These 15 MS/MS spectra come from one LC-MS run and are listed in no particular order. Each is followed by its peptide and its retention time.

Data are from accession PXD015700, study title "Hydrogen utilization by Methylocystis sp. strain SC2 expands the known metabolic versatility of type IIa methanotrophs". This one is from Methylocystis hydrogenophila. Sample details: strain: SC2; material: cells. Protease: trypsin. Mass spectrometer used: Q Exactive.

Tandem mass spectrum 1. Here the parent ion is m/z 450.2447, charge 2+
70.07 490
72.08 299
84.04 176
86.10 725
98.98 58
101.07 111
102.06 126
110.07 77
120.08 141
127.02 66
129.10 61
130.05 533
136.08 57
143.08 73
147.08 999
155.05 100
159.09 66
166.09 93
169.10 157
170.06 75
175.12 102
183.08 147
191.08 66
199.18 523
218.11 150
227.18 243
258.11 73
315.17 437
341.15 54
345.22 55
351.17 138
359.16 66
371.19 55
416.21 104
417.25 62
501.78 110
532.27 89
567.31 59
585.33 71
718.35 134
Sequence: LLAGETPAQ
Probability: 99%
Explained peaks:
70.07 → P immonium
84.04 → E-H2O immonium
86.10 → L/I immonium
101.07 → Q immonium
102.06 → E immonium
130.05 → y1-NH3
147.08 → y1
169.10 → int. PA
199.18 → a2
218.11 → y2
227.18 → b2
258.11 → int. AGE
315.17 → y3
359.16 → int. AGET
371.19 → int. LAGE
416.21 → y4
567.31 → b6-H2O
585.33 → b6
RT (min): 37.6

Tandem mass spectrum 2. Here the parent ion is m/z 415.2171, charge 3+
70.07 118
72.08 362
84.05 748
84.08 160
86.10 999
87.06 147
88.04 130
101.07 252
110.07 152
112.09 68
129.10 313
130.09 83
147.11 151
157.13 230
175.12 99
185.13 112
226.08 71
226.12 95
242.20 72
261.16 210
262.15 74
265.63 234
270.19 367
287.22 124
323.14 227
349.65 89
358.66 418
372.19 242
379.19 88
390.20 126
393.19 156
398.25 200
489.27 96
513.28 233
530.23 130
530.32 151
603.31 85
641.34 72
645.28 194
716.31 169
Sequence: RLQDQNVENK
Probability: 99%
Explained peaks:
72.08 → V immonium
84.05 → E-H2O immonium
84.08 → K-NH3 immonium
86.10 → L/I immonium
87.06 → N immonium
88.04 → D immonium
101.07 → Q immonium
112.09 → R-NH3 immonium
129.10 → y1-H2O
130.09 → y1-NH3
147.11 → y1
242.20 → a2
261.16 → y2
270.19 → b2
372.19 → y3-H2O
390.20 → y3
398.25 → b3
489.27 → y4
513.28 → b4
603.31 → y5
641.34 → b5
RT (min): 10.9

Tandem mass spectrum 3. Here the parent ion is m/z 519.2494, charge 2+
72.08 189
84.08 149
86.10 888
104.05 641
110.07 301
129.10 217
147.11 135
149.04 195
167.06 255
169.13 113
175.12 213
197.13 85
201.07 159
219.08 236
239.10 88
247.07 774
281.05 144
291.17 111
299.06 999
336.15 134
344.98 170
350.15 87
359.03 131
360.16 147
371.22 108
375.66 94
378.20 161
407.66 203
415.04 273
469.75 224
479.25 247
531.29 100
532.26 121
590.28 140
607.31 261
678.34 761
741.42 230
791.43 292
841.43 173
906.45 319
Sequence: MDIAQTSSGK
Probability: 99%
Explained peaks:
84.08 → K-NH3 immonium
86.10 → L/I immonium
104.05 → M immonium
129.10 → y1-H2O
147.11 → y1
219.08 → a2
247.07 → b2
291.17 → y3
360.16 → b3
378.20 → y4
479.25 → y5
590.28 → y6-NH3
607.31 → y6
678.34 → y7
791.43 → y8
906.45 → y9
RT (min): 22.4

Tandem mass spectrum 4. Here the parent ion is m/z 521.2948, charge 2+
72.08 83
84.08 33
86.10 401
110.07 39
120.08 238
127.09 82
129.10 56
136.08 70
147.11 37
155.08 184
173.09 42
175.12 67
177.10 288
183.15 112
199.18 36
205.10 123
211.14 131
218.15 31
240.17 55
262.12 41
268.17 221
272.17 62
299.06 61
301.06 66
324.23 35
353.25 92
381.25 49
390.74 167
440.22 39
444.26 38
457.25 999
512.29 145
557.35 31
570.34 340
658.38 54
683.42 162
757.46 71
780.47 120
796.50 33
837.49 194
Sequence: GFGPLLPNAR
Probability: 99%
Explained peaks:
86.10 → L/I immonium
120.08 → F immonium
127.09 → int. GP-CO
155.08 → int. GP
175.12 → y1
177.10 → a2
183.15 → int. PL-CO
205.10 → b2
211.14 → int. PL
262.12 → b3
268.17 → int. GPL
324.23 → int. PLL
381.25 → int. GPLL
390.74 → y7^2
440.22 → y4-NH3
457.25 → y4
512.29 → p-H2O^2
570.34 → y5
683.42 → y6
780.47 → y7
837.49 → y8
RT (min): 67.3

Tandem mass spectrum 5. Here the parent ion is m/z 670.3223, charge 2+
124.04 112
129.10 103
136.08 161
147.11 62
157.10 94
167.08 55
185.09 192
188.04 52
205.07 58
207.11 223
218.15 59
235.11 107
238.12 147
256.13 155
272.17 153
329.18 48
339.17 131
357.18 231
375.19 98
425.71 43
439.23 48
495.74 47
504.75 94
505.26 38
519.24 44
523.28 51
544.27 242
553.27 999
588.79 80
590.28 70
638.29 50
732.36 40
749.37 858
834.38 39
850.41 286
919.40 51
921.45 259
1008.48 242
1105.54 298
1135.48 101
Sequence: YAPTASPENHPR
Probability: 99%
Explained peaks:
136.08 → Y immonium
157.10 → int. SP-CO
167.08 → int. SP-H2O
185.09 → int. SP
207.11 → a2
235.11 → b2
238.12 → int. ASP-H2O
256.13 → int. ASP
272.17 → y2
357.18 → int. PTAS
375.19 → y6^2
495.74 → y9-H2O^2
504.75 → y9^2
523.28 → y4
544.27 → y10-H2O^2
553.27 → y10^2
588.79 → y11^2
749.37 → y6
1008.48 → y9
1105.54 → y10
Further peaks fit a co-eluting peptide: GM(ox)SEDDVAADDAK, charge 2, m/z 670.27; its peaks: y1 147.11, b2 205.07, y2 218.15, y5 519.24, y6 590.28, y9 919.40, y11 1135.48
RT (min): 16.8

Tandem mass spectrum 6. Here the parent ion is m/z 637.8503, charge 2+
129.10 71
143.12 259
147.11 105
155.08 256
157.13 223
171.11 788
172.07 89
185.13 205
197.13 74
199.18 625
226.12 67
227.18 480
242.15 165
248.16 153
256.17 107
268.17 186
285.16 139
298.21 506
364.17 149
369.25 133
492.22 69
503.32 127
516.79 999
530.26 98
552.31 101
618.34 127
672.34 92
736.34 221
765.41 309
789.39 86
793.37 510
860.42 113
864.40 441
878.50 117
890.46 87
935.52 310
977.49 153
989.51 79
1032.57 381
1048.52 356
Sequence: LIALAGPFQC(cam)GK
Probability: 99%
Explained peaks:
129.10 → y1-H2O
147.11 → y1
199.18 → a2
226.12 → int. AGP
227.18 → b2
242.15 → int. LAG
256.17 → int. ALA
298.21 → b3
364.17 → y3
369.25 → int. IALA
492.22 → y4
736.34 → y6
793.37 → y7
864.40 → y8
977.49 → y9
1048.52 → y10
RT (min): 75.5

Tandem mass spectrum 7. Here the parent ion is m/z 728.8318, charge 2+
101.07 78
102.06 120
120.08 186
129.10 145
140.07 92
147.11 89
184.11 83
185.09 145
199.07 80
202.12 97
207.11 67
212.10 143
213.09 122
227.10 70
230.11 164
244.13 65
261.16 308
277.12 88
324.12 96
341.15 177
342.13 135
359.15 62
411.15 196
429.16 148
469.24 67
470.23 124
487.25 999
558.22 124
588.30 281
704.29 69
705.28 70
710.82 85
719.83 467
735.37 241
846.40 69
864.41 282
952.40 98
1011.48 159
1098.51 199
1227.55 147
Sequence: QTESFEFTPENK
Probability: 99%
Explained peaks:
101.07 → a1
102.06 → E immonium
120.08 → F immonium
129.10 → y1-H2O
147.11 → y1
202.12 → a2
212.10 → b2-H2O
213.09 → b2-NH3
227.10 → int. PE
230.11 → b2
244.13 → y2-NH3
261.16 → y2
277.12 → int. FE
341.15 → b3-H2O
342.13 → b3-NH3
359.15 → b3
429.16 → b4-NH3
469.24 → y4-H2O
470.23 → y4-NH3
487.25 → y4
588.30 → y5
704.29 → b6-H2O
705.28 → b6-NH3
719.83 → p-H2O^2
735.37 → y6
846.40 → y7-H2O
864.41 → y7
952.40 → b8-H2O
1011.48 → y8
1098.51 → y9
1227.55 → y10
RT (min): 50.8

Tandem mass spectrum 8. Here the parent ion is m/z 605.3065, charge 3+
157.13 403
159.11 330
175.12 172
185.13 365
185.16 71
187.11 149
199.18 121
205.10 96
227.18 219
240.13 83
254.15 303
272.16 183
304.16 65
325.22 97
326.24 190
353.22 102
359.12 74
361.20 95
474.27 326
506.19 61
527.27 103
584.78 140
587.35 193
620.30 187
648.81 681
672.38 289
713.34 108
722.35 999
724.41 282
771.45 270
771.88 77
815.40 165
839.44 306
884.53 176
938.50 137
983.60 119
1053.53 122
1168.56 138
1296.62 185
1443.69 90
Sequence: LASVFGADDVDHLGLER
Probability: 99%
Explained peaks:
157.13 → a2
159.11 → int. SV-CO
175.12 → y1
185.13 → b2
187.11 → int. SV
205.10 → int. FG
254.15 → b3-H2O
272.16 → b3
304.16 → y2
353.22 → b4-H2O
359.12 → int. GADD
474.27 → y4
527.27 → y9^2
584.78 → y10^2
587.35 → y5
620.30 → y11^2
648.81 → y12^2
713.34 → y13-H2O^2
722.35 → y13^2
724.41 → y6
771.88 → y14^2
815.40 → y15^2
839.44 → y7
938.50 → y8
1053.53 → y9
1168.56 → y10
1296.62 → y12
1443.69 → y13
Further peaks fit a co-eluting peptide: LLVIVGQGALAR, charge 2, m/z 605.39; its peaks: b2 227.18, b3 326.24, y7 672.38, y8 771.45, y9 884.53, y10 983.60
RT (min): 77.0

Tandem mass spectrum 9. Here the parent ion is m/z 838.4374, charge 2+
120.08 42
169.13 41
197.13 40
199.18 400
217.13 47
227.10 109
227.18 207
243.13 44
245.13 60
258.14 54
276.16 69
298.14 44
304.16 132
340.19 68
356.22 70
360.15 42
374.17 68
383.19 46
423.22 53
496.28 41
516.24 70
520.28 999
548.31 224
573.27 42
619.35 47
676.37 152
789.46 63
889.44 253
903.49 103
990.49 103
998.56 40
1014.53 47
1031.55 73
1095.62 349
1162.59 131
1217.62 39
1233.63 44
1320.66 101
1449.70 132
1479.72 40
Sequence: IIESAMQNLGVPFEK
Probability: 99%
Explained peaks:
120.08 → F immonium
199.18 → a2
217.13 → int. PF-CO
227.18 → b2
243.13 → int. IE
245.13 → int. PF
258.14 → y2-H2O
276.16 → y2
356.22 → b3
374.17 → int. PFE
423.22 → y3
496.28 → b5-H2O
520.28 → y4
619.35 → y5
676.37 → y6
789.46 → y7
903.49 → y8
1014.53 → y9-NH3
1031.55 → y9
1162.59 → y10
1233.63 → y11
1320.66 → y12
1449.70 → y13
Further peaks fit a co-eluting peptide: VPFDNLTPLYPDER, charge 2, m/z 838.42; its peaks: b2 197.13, y2 304.16, y4 516.24, b5 573.27, y7 889.44, y8 990.49, y10 1217.62, y12 1479.72
RT (min): 83.0

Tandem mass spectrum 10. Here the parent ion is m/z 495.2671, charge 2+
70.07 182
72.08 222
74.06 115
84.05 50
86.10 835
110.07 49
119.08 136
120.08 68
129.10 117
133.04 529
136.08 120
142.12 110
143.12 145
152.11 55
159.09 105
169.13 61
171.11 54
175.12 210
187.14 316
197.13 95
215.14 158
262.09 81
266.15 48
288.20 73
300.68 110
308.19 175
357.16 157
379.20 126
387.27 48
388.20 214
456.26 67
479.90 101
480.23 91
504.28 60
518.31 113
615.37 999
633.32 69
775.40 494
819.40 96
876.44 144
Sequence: LTC(cam)PMVLR
Probability: 99%
Explained peaks:
70.07 → P immonium
72.08 → V immonium
74.06 → T immonium
86.10 → L/I immonium
133.04 → C(cam) immonium
175.12 → y1
187.14 → a2
197.13 → b2-H2O
215.14 → b2
262.09 → int. TC(cam)
288.20 → y2
308.19 → y5^2
357.16 → b3-H2O
387.27 → y3
388.20 → y6^2
518.31 → y4
615.37 → y5
775.40 → y6
876.44 → y7
RT (min): 54.3

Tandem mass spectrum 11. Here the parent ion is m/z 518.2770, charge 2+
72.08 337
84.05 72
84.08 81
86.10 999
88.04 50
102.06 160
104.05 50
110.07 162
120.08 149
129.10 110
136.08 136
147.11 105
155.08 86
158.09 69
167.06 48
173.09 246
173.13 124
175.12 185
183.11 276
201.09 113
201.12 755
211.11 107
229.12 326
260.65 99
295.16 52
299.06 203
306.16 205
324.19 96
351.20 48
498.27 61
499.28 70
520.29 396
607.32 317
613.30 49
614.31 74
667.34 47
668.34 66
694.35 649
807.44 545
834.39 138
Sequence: EVLSSPFTR
Probability: 99%
Explained peaks:
72.08 → V immonium
84.05 → E-H2O immonium
86.10 → L/I immonium
102.06 → a1
120.08 → F immonium
158.09 → y1-NH3
175.12 → y1
201.12 → a2
211.11 → b2-H2O
229.12 → b2
260.65 → y4^2
295.16 → y5-H2O^2
324.19 → b3-H2O
520.29 → y4
607.32 → y5
694.35 → y6
807.44 → y7
RT (min): 55.9

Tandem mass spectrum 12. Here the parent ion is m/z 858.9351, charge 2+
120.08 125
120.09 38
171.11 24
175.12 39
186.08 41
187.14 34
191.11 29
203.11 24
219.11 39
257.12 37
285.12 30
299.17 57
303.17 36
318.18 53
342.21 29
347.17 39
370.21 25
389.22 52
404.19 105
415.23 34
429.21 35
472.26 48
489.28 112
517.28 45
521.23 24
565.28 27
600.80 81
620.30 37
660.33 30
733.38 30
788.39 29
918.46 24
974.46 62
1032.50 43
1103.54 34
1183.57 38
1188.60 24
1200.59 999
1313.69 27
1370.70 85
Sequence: FAQGLPANNALMWGAR
Probability: 99%
Explained peaks:
257.12 → int. AQG
347.17 → b3
370.21 → int. AQGL
404.19 → b4
489.28 → a5
517.28 → b5
600.80 → y11^2
620.30 → y5
733.38 → y6
918.46 → y8
1032.50 → y9
1103.54 → y10
1183.57 → y11-NH3
1200.59 → y11
1313.69 → y12
1370.70 → y13
RT (min): 81.2

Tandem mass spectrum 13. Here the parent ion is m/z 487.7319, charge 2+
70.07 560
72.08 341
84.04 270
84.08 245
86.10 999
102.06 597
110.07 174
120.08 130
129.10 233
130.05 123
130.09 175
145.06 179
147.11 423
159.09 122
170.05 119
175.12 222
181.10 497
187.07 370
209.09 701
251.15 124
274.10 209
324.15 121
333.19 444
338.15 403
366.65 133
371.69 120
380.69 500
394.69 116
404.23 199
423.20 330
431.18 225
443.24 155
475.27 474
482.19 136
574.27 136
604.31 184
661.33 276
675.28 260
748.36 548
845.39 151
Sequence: EPSGEAAWK
Probability: 99%
Explained peaks:
70.07 → P immonium
84.04 → E-H2O immonium
84.08 → K-NH3 immonium
102.06 → a1
129.10 → y1-H2O
130.09 → y1-NH3
145.06 → int. SG
147.11 → y1
159.09 → W immonium
187.07 → int. GE
209.09 → b2-H2O
274.10 → int. SGE
333.19 → y2
404.23 → y3
475.27 → y4
482.19 → b5-H2O
604.31 → y5
661.33 → y6
748.36 → y7
RT (min): 25.8

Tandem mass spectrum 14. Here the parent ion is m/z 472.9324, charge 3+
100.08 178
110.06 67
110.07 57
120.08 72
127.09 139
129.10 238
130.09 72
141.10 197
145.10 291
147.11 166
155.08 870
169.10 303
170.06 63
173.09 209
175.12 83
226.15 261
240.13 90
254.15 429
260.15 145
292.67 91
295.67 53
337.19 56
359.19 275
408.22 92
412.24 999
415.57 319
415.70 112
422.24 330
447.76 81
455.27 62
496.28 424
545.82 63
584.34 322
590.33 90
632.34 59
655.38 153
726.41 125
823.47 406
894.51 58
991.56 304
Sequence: ATPGVPAPAAPKPDK
Probability: 99%
Explained peaks:
129.10 → y1-H2O
130.09 → y1-NH3
141.10 → int. PA-CO
145.10 → a2
147.11 → y1
155.08 → b2-H2O
169.10 → int. PA
173.09 → b2
226.15 → int. PK
240.13 → int. APA
254.15 → int. PGV
292.67 → y5^2
337.19 → int. PAPA
359.19 → y3
408.22 → b5-H2O
412.24 → y8^2
415.57 → y13^3
422.24 → int. PGVPA
447.76 → y9^2
496.28 → y10^2
545.82 → y11^2
584.34 → y5
655.38 → y6
726.41 → y7
823.47 → y8
894.51 → y9
991.56 → y10
RT (min): 32.7

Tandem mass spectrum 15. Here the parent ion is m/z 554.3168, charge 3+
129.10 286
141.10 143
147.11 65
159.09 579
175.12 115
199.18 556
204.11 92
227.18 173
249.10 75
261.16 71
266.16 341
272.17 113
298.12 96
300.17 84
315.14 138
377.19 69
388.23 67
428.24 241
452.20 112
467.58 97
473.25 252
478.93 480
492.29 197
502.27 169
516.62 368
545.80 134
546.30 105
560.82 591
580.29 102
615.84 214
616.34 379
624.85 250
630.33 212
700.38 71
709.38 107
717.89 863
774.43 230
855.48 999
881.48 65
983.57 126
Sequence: ILWQHKPKQNAAAR
Probability: 99%
Explained peaks:
159.09 → W immonium
175.12 → y1
199.18 → a2
227.18 → b2
266.16 → int. HK
272.17 → int. LW-CO
300.17 → int. LW
315.14 → int. WQ
388.23 → y4
428.24 → y8^2
452.20 → int. WQH
478.93 → y12^3
492.29 → y9^2
502.27 → y5
516.62 → y13^3
560.82 → y10^2
616.34 → y11-NH3^2
624.85 → y11^2
630.33 → y6
709.38 → y12-NH3^2
717.89 → y12^2
774.43 → y13^2
855.48 → y8
983.57 → y9
RT (min): 19.6